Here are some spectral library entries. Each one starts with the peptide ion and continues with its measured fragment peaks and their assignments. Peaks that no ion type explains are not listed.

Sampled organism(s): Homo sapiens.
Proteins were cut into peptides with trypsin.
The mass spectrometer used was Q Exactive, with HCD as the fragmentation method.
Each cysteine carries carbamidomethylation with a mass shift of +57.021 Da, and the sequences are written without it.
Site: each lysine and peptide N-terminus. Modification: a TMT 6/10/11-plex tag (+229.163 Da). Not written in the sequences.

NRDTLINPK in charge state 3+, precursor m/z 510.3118
(230.170,51) <intact tag>
(237.167,20) <y2(2+)>
(308.174,24) <b3(2+)>
(349.692,8) <b4-18(2+)>
(358.698,18) <b4(2+)>
(376.275,52) <y1>
(415.240,20) <b5(2+)>
(471.782,8) <b6(2+)>
(473.329,100) <y2>
(528.804,17) <b7(2+)>
(587.372,23) <y3>
(598.312,21) <b3-17>
(699.362,31) <b4-17>
(700.456,7) <y4>
(801.476,14) <a5>
(812.446,26) <b5-17>
(829.474,16) <b5>
(914.567,12) <a6>
(925.530,6) <b6-17>
(942.558,10) <b6>
(1028.604,7) <a7>
(1056.606,13) <b7>
Estimated confidence: firm, 99%

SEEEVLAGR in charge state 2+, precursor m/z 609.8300
(158.092,22) <y1-17>
(175.119,45) <y1>
(215.114,16) <y2-17>
(230.170,100) <intact tag>
(232.141,7) <y2>
(289.207,7) <a1>
(317.203,8) <b1>
(446.245,20) <b2>
(515.330,19) <y5>
(575.287,27) <b3>
(600.825,7) <precursor-18(2+)>
(644.374,16) <y6>
(676.335,16) <a4>
(704.330,84) <b4>
(773.415,23) <y7>
(803.401,76) <b5>
(916.486,22) <b6>
Estimated confidence: firm, 99%

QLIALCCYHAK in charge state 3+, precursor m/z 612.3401
(133.043,23) <imm C(cam)>
(136.076,24) <imm Y>
(230.170,100) <intact tag>
(292.689,20) <y3(2+)>
(330.234,9) <a1>
(358.228,33) <b1>
(376.276,76) <y1>
(443.318,5) <a2>
(447.313,100) <y2>
(471.313,46) <b2>
(584.369,23) <y3>
(584.399,28) <b3>
(655.434,76) <b4>
(747.433,11) <y4>
(768.519,34) <b5>
(907.464,7) <y5>
(928.549,12) <b6>
(1067.495,8) <y6>
(1088.576,8) <b7>
Estimated confidence: firm, 99%

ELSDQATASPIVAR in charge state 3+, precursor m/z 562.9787
(155.081,7) <int. AT-18>
(158.092,11) <y1-17>
(173.092,8) <int. AT>
(175.119,38) <y1>
(183.149,18) <int. PI-28>
(211.144,16) <int. PI>
(230.170,39) <intact tag>
(246.156,7) <y2>
(278.184,12) <y5(2+)>
(298.176,8) <int. SPI>
(328.197,7) <y3-17>
(331.218,10) <a1>
(345.224,20) <y3>
(359.213,39) <b1>
(444.302,8) <a2>
(458.308,18) <y4>
(472.297,44) <b2>
(531.336,12) <a3>
(538.335,8) <y5-17>
(541.318,19) <b3-18>
(555.361,63) <y5>
(559.329,33) <b3>
(642.394,52) <y6>
(674.356,100) <b4>
(713.430,39) <y7>
(774.418,11) <a5>
(802.414,39) <b5>
(814.478,28) <y8>
(873.452,11) <b6>
(885.518,11) <y9>
Estimated confidence: firm, 99%